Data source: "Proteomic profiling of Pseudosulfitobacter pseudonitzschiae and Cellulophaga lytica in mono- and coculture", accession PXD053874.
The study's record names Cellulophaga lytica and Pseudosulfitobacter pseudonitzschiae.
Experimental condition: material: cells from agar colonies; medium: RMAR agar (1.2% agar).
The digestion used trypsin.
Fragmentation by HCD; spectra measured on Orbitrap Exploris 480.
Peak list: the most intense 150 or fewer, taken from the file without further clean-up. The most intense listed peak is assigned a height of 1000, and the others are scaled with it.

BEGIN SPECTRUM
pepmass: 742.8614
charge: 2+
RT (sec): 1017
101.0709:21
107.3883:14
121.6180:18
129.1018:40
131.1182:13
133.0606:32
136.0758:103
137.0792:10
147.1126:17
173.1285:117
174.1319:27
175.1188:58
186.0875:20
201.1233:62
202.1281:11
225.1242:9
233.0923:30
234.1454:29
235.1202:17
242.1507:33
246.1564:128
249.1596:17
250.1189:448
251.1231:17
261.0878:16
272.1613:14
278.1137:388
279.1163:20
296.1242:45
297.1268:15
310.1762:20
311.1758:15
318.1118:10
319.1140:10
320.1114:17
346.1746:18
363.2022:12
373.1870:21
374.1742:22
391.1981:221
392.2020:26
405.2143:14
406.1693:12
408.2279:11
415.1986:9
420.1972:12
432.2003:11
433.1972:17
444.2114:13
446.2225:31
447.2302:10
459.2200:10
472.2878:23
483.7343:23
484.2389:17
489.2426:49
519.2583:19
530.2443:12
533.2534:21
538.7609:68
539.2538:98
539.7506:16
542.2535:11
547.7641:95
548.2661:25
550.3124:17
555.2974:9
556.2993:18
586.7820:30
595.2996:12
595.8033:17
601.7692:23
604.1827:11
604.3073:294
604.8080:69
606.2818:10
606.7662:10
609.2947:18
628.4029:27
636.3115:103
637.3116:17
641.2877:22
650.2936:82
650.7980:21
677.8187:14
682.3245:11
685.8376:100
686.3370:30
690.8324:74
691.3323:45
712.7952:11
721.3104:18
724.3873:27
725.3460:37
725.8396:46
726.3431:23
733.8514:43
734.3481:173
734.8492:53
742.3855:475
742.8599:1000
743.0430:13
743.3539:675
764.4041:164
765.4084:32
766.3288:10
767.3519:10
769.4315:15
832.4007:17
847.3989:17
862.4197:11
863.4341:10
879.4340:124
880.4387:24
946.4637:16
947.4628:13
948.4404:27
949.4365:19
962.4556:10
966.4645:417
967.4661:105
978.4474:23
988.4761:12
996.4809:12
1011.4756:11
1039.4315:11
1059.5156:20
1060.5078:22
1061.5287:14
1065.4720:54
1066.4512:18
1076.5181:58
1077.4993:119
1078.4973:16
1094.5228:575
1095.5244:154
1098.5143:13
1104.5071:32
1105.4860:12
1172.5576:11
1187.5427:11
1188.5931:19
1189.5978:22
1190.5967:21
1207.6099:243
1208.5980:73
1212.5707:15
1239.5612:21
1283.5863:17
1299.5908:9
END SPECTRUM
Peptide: NYIQSDKFNEAR
Certainty: near certain, 99%
Modified residues: none
Calculated monoisotopic mass: 1483.7056 Da
Matched intensity: 66%
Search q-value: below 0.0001
Protein: TPR domain protein (Celly_1384, F0RHU7)
Order taken from the database: N9-E10
Explained peaks:
y1: 175.1188
y2: 246.1564
y4: 489.2426
y5: 636.3115
y6: 764.4041
y7: 879.4340
y8: 966.4645
y8++: 483.7343
y9: 1094.5228
y9++: 547.7641
y10: 1207.6099
y10++: 604.3073
y11++: 685.8376
b2: 278.1137
b3: 391.1981
b4: 519.2583
b5: 606.2818
b6: 721.3104
b8: 996.4809
b10: 1239.5612
y9-H2O: 1076.5181
y9-NH3: 1077.4993
y9-H2O++: 538.7609
y9-NH3++: 539.2538
y10-H2O: 1189.5978
y10-H2O++: 595.2996
b2-NH3: 261.0878
b3-H2O: 373.1870
b3-NH3: 374.1742
a2: 250.1189
a3: 363.2022
p-H2O++: 733.8514
p-NH3++: 734.3481
p++: 742.8599
int IQ: 242.1507
int YIQ: 405.2143
int IQSD: 444.2114
int QSDK: 459.2200
immonium Q: 101.0709
immonium Y: 136.0758
immonium Y isotope: 137.0792
a2 isotope: 251.1231
b2 isotope: 279.1163
b3 isotope: 392.2020
y8++ isotope: 484.2389
y9-NH3++ isotope: 539.7506
y9++ isotope: 548.2661
y10-H2O++ isotope: 595.8033
y10++ isotope: 604.8080
y5 isotope: 637.3116
y11++ isotope: 686.3370
p-NH3++ isotope: 734.8492
y6 isotope: 765.4084
y7 isotope: 880.4387
y8 isotope: 967.4661
y9-NH3 isotope: 1078.4973
y9 isotope: 1095.5244
y10-H2O isotope: 1190.5967